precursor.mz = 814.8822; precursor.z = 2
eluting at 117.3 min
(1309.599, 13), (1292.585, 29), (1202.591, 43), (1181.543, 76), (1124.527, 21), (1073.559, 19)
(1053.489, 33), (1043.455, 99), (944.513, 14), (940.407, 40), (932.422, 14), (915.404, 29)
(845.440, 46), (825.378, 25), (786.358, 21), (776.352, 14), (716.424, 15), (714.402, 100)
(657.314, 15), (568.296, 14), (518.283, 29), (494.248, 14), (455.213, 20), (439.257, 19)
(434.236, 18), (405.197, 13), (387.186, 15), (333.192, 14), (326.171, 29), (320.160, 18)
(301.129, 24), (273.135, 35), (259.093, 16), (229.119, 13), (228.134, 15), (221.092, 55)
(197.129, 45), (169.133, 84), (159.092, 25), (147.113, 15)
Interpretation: YGVQGALDFEDTWK
Estimated probability: 99%
Formula: C75H105N17O24; Calculated mass: 1627.7518 Da; Explained intensity: 32%; Bonds covered: 10 of 13; Neutral mass: 1627.750 Da; Order taken from the database: Y1-G2, F9-D11
Annotation: y1 at 147.113 | y2 at 333.192 | y3 at 434.236 | y6 at 825.378 | y7 at 940.407 | y8 at 1053.489 | y9 at 1124.527 | y10 at 1181.543 | y11 at 1309.599 | b2 at 221.092 | b3 at 320.160 | y11-NH3 at 1292.585 | Imm-W at 159.092
Probably mixed in: VWAHYEEQPVEEVMPVLEEK (3+, m/z 814.39): y3 at 405.197 | b4 at 494.248 | y4 at 518.283 | b5 at 657.314 | y6 at 714.402 | b6 at 786.358 | y7 at 845.440 | b7 at 915.404 | y8 at 944.513 | b8 at 1043.455 | y9 at 1073.559 | y10 at 1202.591

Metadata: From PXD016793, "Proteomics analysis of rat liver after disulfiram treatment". organism=Rattus norvegicus. The sample: strain: Sprague-Dawley; material: liver; treatment: none (standard diet alone); dose: 0 mg/kg body weight; medium: standard diet; time: 12 weeks. The protein sample was treated with trypsin for digestion. Instrument: Q Exactive, HCD.